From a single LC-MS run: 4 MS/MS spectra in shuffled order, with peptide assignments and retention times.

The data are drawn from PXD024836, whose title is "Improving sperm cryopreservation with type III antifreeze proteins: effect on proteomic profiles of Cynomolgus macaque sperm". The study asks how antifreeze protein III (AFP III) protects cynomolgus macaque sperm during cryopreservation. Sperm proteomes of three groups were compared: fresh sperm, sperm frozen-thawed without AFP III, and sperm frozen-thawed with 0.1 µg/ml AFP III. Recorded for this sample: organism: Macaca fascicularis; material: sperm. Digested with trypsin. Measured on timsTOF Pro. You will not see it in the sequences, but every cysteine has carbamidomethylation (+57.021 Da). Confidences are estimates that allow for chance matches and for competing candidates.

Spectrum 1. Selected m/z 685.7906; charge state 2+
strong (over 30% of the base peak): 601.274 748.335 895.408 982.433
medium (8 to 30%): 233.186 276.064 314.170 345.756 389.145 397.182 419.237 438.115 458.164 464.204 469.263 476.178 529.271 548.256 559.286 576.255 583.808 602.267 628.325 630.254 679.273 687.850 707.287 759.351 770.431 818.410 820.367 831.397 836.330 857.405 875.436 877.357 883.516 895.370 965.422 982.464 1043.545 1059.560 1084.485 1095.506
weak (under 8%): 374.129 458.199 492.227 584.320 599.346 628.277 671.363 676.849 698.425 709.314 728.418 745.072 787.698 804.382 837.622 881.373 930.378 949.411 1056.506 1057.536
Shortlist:
1. DCISFFHGMEK (confidence 0.99)
Fragment annotation: 276.064 is b2; 389.145 is b3; 458.164 is b4-H2O; 464.204 is y4; 476.178 is b4; 548.256 is y9^2+; 601.274 is y5; 628.277 is y10^2+; 748.335 is y6; 895.408 is y7; 965.422 is y8-NH3; 982.433 is y8; 1095.506 is y9
Eluted at 33.9 min

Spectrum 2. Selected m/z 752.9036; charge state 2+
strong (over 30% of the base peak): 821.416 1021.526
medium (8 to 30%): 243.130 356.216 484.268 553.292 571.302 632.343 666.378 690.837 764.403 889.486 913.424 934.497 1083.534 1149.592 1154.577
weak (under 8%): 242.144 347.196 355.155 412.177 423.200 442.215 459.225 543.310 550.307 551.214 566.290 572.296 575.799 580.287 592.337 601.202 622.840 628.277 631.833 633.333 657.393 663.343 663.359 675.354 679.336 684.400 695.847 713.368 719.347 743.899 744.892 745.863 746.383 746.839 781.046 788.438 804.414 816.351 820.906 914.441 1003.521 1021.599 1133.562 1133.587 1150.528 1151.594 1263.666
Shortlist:
1. LELQSIGTNNFLR (confidence 0.99)
Fragment annotation: 243.130 is b2; 356.216 is b3; 484.268 is b4; 543.310 is a5; 553.292 is b5-H2O; 566.290 is y10-H2O^2+; 571.302 is b5; 622.840 is y11-H2O^2+; 631.833 is y11^2+; 663.359 is y5; 666.378 is b6-H2O; 684.400 is b6; 743.899 is parent-H2O^2+; 746.383 is y6-H2O; 764.403 is y6; 821.416 is y7; 934.497 is y8; 1003.521 is y9-H2O; 1021.526 is y9; 1149.592 is y10
Eluted at 52.5 min

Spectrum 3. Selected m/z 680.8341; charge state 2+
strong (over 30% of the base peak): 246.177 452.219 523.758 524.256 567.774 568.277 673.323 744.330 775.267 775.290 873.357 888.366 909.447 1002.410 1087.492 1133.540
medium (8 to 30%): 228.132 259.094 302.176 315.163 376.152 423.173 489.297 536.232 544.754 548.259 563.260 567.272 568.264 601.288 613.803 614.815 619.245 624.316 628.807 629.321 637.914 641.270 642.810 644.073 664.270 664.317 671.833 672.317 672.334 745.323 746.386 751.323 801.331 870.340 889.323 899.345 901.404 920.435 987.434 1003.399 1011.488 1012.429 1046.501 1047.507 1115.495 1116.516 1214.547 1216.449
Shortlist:
1. NISHYEEQ(deam)LVK (confidence 0.99)
Fragment annotation: 228.132 is b2; 246.177 is y2; 315.163 is b3; 452.219 is b4; 523.758 is y8^2+; 567.272 is y9^2+; 567.774 is y9^2+ 13C; 568.277 is y9^2+ 13C2; 614.815 is y10-H2O^2+; 671.833 is parent-H2O^2+; 672.334 is parent-NH3^2+; 744.330 is b6; 746.386 is y6; 873.357 is b7; 909.447 is y7; 1002.410 is b8; 1046.501 is y8; 1047.507 is y8 13C; 1087.492 is a9; 1115.495 is b9; 1116.516 is y9-NH3; 1133.540 is y9; 1214.547 is b10
Eluted at 19.6 min

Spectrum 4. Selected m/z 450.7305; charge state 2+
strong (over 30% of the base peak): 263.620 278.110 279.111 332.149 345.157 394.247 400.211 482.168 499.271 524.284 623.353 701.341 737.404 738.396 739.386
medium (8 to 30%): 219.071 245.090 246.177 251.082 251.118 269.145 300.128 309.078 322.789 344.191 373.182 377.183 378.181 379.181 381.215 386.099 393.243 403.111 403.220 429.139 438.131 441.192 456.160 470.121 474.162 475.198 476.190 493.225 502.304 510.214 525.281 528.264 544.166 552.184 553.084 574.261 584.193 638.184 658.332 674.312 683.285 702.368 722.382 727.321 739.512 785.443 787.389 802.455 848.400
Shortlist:
1. YNVMFVK (confidence 0.98)
Fragment annotation: 246.177 is y2; 278.110 is b2; 377.183 is b3; 393.243 is y3; 524.284 is y4; 623.353 is y5; 737.404 is y6
Eluted at 28.4 min